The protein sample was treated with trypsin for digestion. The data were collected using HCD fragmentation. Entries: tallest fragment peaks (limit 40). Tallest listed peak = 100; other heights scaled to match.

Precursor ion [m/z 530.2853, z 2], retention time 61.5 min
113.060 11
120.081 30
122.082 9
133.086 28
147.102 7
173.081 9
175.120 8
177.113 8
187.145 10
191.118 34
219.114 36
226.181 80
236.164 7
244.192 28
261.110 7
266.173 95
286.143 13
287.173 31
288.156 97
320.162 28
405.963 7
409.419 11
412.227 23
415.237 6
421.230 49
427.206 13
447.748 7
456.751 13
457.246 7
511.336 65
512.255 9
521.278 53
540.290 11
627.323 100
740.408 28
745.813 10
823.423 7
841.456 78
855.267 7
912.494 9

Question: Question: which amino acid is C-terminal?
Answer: The residue is arginine (R).

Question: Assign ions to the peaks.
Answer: 175.12 y1 +R, 427.21 y3 +HD, 540.29 y4 +L, 627.32 y5 +S, 740.41 y6 +L, 841.46 y7 +T, 421.23 y7(2+), 912.49 y8 +A, 456.75 y8(2+), 219.11 b2 +FA, 320.16 b3 +T, 412.23 y7-18(2+), 447.75 y8-18(2+), 415.24 b4-18, 191.12 a2, 521.28 prec-18(2+), 120.08 immonium F

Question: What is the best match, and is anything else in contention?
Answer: FATLSLHDR [firm]

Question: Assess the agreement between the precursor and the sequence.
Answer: From the calculated m/z, 530.2827, an error of +4.9 ppm follows.

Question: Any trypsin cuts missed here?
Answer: Zero missed sites.

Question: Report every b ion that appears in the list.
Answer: b2 and b3.

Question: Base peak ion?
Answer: Identity of m/z 627.323: y5 - the last 5 residues (SLHDR), charge 1+.